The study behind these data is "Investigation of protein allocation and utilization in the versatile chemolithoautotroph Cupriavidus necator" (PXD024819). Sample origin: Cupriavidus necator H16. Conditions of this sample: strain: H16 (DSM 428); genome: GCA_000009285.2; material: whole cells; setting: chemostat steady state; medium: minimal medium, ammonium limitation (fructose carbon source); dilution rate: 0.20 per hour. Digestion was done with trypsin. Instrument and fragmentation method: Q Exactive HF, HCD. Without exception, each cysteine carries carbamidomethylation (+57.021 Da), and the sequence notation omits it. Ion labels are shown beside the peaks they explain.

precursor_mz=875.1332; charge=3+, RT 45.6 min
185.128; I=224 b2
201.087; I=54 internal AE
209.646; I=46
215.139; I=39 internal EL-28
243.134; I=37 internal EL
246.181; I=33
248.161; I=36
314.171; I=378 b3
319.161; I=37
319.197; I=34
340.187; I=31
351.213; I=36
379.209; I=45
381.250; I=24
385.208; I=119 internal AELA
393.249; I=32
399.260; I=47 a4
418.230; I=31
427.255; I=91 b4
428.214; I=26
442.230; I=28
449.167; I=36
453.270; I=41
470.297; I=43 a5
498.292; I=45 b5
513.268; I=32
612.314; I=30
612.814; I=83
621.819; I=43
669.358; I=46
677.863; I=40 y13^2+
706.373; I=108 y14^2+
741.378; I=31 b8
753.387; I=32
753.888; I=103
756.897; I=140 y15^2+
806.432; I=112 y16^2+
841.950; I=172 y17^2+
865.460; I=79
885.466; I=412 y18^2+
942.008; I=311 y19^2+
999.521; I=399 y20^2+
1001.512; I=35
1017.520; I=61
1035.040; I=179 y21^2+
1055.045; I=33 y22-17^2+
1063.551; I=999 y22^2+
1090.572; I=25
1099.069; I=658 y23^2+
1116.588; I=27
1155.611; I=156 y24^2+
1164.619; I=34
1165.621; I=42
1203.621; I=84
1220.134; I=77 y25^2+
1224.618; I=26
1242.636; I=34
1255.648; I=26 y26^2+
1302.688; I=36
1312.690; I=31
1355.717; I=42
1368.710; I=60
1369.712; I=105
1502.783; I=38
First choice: LAELAGADLSAVTGPEASAQAQALGRR [0.99]
Modified residues: none
Molecular formula: C110H187N35O39
Calculated mass: 2622.3725 Da
Error: +2.0 ppm
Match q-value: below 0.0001
From protein: Arginine--tRNA ligase (argS, Q0KFB0)
Organism: Cupriavidus necator